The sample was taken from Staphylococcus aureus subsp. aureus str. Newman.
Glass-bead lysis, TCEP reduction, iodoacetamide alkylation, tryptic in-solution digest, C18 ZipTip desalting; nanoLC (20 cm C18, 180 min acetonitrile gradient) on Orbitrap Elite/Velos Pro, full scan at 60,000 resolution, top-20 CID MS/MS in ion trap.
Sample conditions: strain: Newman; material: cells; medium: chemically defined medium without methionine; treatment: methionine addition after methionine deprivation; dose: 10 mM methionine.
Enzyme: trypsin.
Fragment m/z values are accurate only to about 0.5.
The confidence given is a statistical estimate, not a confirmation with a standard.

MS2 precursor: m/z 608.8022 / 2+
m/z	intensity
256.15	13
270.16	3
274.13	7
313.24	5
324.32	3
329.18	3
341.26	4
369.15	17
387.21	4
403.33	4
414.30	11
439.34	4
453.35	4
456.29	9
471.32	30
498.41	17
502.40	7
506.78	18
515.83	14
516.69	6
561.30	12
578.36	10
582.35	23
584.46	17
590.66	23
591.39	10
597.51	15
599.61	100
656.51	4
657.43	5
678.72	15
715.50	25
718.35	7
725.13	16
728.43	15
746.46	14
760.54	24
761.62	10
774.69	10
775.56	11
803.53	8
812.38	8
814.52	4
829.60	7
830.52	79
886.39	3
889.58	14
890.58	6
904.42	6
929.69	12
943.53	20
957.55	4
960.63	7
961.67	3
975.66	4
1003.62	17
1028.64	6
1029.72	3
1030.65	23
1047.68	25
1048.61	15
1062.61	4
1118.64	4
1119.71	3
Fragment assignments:
256.15: b3-H2O
274.13: b3
313.24: y3
387.21: b4
414.30: y4
453.35: y5-H2O
471.32: y5
502.40: b5
515.83: y10 2+
584.46: y6
599.61: p-H2O 2+
715.50: y7
728.43: b7-H2O
746.46: b7
803.53: b8
830.52: y8
886.39: b9-H2O
904.42: b9
943.53: y9
957.55: b10-H2O
975.66: b10
1030.65: y10
1062.61: b11
Proposed peptides:
#1 DASIDMLGTASK[Label:13C(6)15N(2)] (confidence 0.99)
Modified residues: a heavy SILAC label on K12; Elemental formula: C43[13C]6H85N11[15N]2O20S; Theoretical neutral mass: 1215.5897 Da; Mass error: +0.2 ppm; Matched intensity: 50%; Protein match: Chaperonin GroEL (groEL, A6QIM7); Residues: 309-320; Organism: Staphylococcus aureus